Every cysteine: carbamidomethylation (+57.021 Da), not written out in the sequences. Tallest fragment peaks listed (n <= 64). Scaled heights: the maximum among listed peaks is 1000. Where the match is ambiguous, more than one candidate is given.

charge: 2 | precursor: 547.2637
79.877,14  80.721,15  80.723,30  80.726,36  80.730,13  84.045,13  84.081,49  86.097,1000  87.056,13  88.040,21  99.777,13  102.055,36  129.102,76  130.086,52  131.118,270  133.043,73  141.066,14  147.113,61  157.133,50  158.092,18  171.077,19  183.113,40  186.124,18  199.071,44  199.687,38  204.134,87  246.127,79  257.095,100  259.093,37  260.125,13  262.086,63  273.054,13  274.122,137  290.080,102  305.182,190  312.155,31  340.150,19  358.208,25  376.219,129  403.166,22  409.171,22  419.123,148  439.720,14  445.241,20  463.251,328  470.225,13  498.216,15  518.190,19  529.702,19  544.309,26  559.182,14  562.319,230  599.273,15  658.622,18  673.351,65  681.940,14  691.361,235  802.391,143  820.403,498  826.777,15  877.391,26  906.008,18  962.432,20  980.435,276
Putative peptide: ICEEVSATGK
Certainty: 0.99
Molecular formula: C44H76N12O18S
Theoretical neutral mass: 1092.5121 Da
Precursor error: +0.7 ppm
Matched intensity: 81%
Backbone bonds with an ion: 9 of 9
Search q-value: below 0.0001
Protein: Arginase (Q6WVP6)
Location: 290-299
Precursor neutral mass: 1092.513 Da
Order taken from the database: none
Peak annotations:
| m/z | ion |
|---|---|
| 84.045 | immonium E-18 |
| 84.081 | immonium K-17 |
| 86.097 | immonium L/I |
| 102.055 | immonium E |
| 129.102 | y1-18 |
| 130.086 | y1-17 |
| 133.043 | immonium C(cam) |
| 147.113 | y1 |
| 186.124 | y2-18 |
| 204.134 | y2 |
| 246.127 | a2 |
| 259.093 | int(EE) |
| 260.125 | int(SAT) |
| 262.086 | int(CE-28) |
| 274.122 | b2 |
| 290.080 | int(CE) |
| 305.182 | y3 |
| 358.208 | y4-18 |
| 376.219 | y4 |
| 403.166 | b3 |
| 419.123 | int(CEE) |
| 445.241 | y5-18 |
| 463.251 | y5 |
| 518.190 | int(CEEV) |
| 544.309 | y6-18 |
| 562.319 | y6 |
| 673.351 | y7-18 |
| 691.361 | y7 |
| 802.391 | y8-18 |
| 820.403 | y8 |
| 962.432 | y9-18 |
| 980.435 | y9 |

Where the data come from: The specimen is from Schistosoma mansoni. The study maps the proteins of the esophagus and gut of adult Schistosoma mansoni to find vaccine candidates targeted by protective immunity. Dissected esophageal fragments and male heads were compared by shotgun proteomics with the posterior third of the male body, used as a reference proteome for relative quantification. The protease here was trypsin.